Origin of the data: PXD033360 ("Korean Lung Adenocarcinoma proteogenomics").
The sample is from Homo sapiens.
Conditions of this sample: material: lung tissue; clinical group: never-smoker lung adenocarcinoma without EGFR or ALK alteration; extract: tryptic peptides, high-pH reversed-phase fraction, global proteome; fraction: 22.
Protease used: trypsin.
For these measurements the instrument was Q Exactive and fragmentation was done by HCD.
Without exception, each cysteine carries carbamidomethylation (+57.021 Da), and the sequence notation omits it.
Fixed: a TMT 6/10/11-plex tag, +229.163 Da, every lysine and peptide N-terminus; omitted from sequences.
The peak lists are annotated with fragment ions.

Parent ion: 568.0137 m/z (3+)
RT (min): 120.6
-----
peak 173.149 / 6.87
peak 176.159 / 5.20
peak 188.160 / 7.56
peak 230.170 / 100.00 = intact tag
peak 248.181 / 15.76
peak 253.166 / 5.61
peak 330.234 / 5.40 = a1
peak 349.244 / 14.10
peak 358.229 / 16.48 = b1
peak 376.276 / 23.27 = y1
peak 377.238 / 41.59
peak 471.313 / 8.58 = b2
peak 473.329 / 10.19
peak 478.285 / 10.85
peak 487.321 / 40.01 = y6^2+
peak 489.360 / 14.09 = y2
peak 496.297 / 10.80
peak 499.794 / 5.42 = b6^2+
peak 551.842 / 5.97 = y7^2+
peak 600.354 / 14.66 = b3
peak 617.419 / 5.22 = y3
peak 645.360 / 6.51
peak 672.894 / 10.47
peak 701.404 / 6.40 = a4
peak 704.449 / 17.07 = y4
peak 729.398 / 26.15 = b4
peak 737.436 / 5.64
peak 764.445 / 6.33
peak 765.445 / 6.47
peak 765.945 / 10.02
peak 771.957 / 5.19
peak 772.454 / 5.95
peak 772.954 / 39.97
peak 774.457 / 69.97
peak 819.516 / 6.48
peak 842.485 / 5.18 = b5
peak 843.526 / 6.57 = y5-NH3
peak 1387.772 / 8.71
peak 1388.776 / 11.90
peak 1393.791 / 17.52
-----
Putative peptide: QIEELRSQIK (confidence 99%)
PTMs: only the fixed ones
Formula: C69[13C]8H134N18[15N]2O22
Theoretical neutral mass: 1701.0191 Da
Precursor error: +0.1 ppm
Bonds covered: 9 of 9
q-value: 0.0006
Protein's organism: Homo sapiens
Precursor neutral mass: 1701.019 Da
Residues the ladder does not order: none